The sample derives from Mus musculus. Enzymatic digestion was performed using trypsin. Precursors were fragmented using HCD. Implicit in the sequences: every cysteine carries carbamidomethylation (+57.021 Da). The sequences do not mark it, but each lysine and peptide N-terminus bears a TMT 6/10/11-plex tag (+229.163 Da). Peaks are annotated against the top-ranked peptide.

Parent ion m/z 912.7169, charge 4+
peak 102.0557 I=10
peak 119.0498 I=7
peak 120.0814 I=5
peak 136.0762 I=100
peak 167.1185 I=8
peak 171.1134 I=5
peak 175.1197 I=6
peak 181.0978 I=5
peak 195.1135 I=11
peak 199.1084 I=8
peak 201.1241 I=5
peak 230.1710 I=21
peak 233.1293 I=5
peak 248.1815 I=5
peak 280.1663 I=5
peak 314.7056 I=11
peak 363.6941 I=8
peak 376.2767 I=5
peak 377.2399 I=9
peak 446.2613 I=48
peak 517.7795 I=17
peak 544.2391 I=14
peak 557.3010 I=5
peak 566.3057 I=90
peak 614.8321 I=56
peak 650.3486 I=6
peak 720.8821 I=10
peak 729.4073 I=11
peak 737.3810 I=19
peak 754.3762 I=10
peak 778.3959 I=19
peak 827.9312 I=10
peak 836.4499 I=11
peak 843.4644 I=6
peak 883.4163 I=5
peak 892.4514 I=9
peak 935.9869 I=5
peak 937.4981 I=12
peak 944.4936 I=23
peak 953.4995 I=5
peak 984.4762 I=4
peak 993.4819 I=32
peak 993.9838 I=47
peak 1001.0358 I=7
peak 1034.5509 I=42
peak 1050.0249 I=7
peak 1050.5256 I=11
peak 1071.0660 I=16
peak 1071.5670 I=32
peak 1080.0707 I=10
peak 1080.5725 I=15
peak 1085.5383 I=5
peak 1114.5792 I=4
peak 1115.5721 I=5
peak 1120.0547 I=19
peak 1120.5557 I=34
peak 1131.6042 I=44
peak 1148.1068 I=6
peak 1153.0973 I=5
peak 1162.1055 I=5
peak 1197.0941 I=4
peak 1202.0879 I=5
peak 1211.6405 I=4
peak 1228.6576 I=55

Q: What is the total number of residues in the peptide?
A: Number of residues: 29.

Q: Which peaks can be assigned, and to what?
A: {"102.06": "Imm-E", "120.08": "Imm-F", "136.08": "Imm-Y", "167.12": "internal PP-28", "171.11": "internal PT-28", "175.12": "y1", "181.10": "internal PT-18", "195.11": "internal PP", "199.11": "internal PT", "201.12": "internal TV", "230.17": "tag ion", "377.24": "b1", "446.26": "b2-98", "517.78": "y10^2", "544.24": "b2", "557.30": "y11-18^2", "566.31": "y11^2", "614.83": "y12^2", "650.35": "y6", "720.88": "b8^2", "729.41": "b9-98^2", "737.38": "y7", "754.38": "b4", "778.40": "b9^2", "827.93": "b10^2", "836.45": "y8", "843.46": "b11-98^2", "883.42": "b5", "892.45": "b11^2", "937.50": "y9", "944.49": "b13-98^2", "984.48": "b13-18^2", "993.48": "b13^2", "993.98": "b13^2 M+1", "1001.04": "b14-98^2", "1034.55": "y10", "1050.02": "b14^2", "1050.53": "b14^2 M+1", "1080.07": "b16-98^2", "1080.57": "b16-98^2 M+1", "1085.54": "b15^2", "1114.58": "y11-17", "1120.05": "b16-18^2", "1120.56": "b16-17^2", "1131.60": "y11", "1202.09": "b17-17^2", "1211.64": "y12-17", "1228.66": "y12"}

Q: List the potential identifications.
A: FS[Phospho]PIEEAKDVESDLASYPPPTVSSSLTSR - 0.99

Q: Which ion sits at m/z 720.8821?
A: The ion b8^2 gives the peak at m/z 720.8821; it corresponds to the first 8 residues (FSPIEEAK), charge 2+.

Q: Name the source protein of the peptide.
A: Protein bassoon (Bsn, O88737), residues 3381 to 3409.

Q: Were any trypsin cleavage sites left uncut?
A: It contains 1, located after K8.

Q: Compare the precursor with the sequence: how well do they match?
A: m/z calculated: 912.7088. Resulting error: +8.9 ppm.